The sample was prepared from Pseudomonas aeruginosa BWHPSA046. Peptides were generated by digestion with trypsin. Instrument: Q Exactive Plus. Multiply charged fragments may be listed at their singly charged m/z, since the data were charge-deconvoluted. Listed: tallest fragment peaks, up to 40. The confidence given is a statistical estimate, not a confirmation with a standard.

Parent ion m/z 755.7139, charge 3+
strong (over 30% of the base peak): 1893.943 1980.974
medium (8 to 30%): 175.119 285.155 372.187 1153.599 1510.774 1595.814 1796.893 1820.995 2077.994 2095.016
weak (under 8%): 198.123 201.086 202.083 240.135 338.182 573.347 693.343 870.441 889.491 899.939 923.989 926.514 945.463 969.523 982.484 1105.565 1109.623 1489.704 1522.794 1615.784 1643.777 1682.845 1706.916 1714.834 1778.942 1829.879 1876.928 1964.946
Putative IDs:
1. [Carbamidomethyl]-INSPGGSPVQSGYIYDEIRR - 0.40
Neutral mass: 2264.120 Da
Peaks accounted for: {"y17": 1893.943, "y18": 1980.974, "y19": 2095.016, "y13": 1595.814, "y16": 1796.893, "y19-NH3": 2077.994, "b2": 285.155, "y1": 175.119, "b3": 372.187, "y17-NH3": 1876.928, "y15^2": 870.441, "y4": 573.347, "y14": 1682.845, "y18-NH3^2": 982.484, "int. NS": 202.083}